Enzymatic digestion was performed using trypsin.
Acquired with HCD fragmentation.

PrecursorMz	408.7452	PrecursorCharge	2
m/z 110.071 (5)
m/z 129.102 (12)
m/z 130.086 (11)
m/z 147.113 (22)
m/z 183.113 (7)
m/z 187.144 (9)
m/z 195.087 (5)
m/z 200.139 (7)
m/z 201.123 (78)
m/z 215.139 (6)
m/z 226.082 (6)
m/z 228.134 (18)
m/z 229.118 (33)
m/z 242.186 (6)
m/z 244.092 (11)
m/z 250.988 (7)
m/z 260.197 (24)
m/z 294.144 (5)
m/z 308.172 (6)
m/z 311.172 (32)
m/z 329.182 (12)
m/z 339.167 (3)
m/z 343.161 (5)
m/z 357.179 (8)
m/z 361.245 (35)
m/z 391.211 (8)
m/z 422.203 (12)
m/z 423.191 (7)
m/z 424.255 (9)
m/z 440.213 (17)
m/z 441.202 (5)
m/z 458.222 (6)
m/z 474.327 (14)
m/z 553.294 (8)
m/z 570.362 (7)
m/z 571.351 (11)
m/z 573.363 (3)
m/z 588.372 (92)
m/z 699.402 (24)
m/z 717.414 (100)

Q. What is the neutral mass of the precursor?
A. 815.476 Da, where the mass equals 2 times (m/z − 1.00728).

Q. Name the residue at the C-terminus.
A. K, that is, lysine.

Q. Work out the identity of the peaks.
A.
* 147.113 = y1
* 260.197 = y2
* 361.245 = y3
* 474.327 = y4
* 588.372 = y5
* 717.414 = y6
* 229.118 = b2
* 343.161 = b3
* 129.102 = y1-H2O
* 130.086 = y1-NH3
* 242.186 = y2-H2O
* 570.362 = y5-H2O
* 571.351 = y5-NH3
* 699.402 = y6-H2O
* 201.123 = a2
* 187.144 = int(LT-CO)
* 200.139 = int(NL-CO)
* 215.139 = int(LT)
* 226.082 = int(EN-H2O)
* 228.134 = int(NL)
* 244.092 = int(EN)
* 311.172 = int(NLT-H2O)
* 329.182 = int(NLT)
* 339.167 = int(ENL-H2O)
* 357.179 = int(ENL)
* 458.222 = int(ENLT)

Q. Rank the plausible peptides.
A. VENLTLK (confidence 99%)